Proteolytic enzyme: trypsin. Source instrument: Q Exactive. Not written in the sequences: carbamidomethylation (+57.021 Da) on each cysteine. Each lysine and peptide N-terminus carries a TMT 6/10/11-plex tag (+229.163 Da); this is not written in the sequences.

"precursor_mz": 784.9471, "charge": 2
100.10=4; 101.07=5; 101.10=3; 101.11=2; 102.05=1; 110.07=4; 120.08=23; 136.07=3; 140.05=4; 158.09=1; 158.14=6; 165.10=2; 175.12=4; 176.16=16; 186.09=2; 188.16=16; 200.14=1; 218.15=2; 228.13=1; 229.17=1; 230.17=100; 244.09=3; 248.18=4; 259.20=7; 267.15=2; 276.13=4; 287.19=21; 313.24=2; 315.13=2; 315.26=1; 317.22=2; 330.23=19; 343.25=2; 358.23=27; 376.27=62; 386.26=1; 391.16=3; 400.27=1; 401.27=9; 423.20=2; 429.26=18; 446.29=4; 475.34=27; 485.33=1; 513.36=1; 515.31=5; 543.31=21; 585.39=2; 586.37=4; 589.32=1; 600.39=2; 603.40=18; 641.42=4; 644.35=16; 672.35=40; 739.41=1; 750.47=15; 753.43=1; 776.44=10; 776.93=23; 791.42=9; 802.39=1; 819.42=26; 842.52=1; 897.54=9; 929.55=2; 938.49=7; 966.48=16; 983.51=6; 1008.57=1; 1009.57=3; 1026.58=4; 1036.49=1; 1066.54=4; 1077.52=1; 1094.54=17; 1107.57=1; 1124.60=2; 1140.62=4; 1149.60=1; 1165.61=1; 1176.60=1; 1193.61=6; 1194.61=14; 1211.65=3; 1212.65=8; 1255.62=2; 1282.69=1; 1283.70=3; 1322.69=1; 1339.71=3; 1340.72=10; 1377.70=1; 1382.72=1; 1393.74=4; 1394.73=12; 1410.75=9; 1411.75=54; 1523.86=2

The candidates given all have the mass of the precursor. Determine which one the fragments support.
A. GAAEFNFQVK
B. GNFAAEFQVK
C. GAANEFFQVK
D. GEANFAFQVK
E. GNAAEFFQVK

GAANEFFQVK, labeled C. Ion matches (b and y): 14 for A, 10 for B, 18 for C, 10 for D and 14 for E.

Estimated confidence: near certain
Fragment matches: imm. Q = 101.07, imm. E = 102.05, imm. F = 120.08, AN-CO internal = 158.09, AN internal = 186.09, QV-CO internal = 200.14, QV internal = 228.13, tag ion = 230.17, NE internal = 244.09, a1 = 259.20, FQ internal = 276.13, b1 = 287.19, ANE internal = 315.13, a2 = 330.23, b2 = 358.23, y1 = 376.27, NEF internal = 391.16, a3 = 401.27, FFQ internal = 423.20, b3 = 429.26, y2 = 475.34, a4 = 515.31, b4 = 543.31, y3-H2O = 585.39, y3-NH3 = 586.37, y3 = 603.40, a5 = 644.35, b5 = 672.35, y4 = 750.47, precursor-NH3 2+ = 776.44, a6 = 791.42, b6-NH3 = 802.39, b6 = 819.42, y5 = 897.54, a7 = 938.49, b7 = 966.48, y6-H2O = 1008.57, y6 = 1026.58, a8 = 1066.54, b8-NH3 = 1077.52, b8 = 1094.54, y7 = 1140.62, a9 = 1165.61, b9 = 1193.61, y8 = 1211.65, y9 = 1282.69